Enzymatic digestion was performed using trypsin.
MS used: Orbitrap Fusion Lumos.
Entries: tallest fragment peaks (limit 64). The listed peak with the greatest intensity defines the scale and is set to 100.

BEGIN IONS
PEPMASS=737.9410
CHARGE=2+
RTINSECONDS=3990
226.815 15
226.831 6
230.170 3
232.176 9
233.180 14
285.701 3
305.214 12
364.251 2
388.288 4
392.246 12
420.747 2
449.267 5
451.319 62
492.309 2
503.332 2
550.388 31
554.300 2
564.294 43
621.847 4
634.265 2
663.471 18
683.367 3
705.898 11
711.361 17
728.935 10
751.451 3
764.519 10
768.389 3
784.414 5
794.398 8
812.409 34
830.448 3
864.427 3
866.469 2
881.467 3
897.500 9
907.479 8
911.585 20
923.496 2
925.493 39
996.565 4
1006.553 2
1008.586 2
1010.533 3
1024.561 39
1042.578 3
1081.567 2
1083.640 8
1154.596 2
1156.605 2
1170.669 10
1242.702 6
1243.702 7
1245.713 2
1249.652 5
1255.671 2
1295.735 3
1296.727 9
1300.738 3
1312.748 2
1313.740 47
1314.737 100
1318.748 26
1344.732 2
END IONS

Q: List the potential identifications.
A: {"(tmtpro)-SGDFTLVK(tmtpro)": 0.99}

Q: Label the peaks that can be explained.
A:
intact tag	305.21
a1	364.25
b1	392.25
b2	449.27
y1	451.32
y2	550.39
b3	564.29
y3	663.47
a4	683.37
b4	711.36
precursor-H2O(2+)	728.94
y4	764.52
a5	784.41
b5-H2O	794.40
b5	812.41
a6	897.50
b6-H2O	907.48
y5	911.59
b6	925.49
a7	996.57
b7-H2O	1006.55
b7	1024.56
y7	1083.64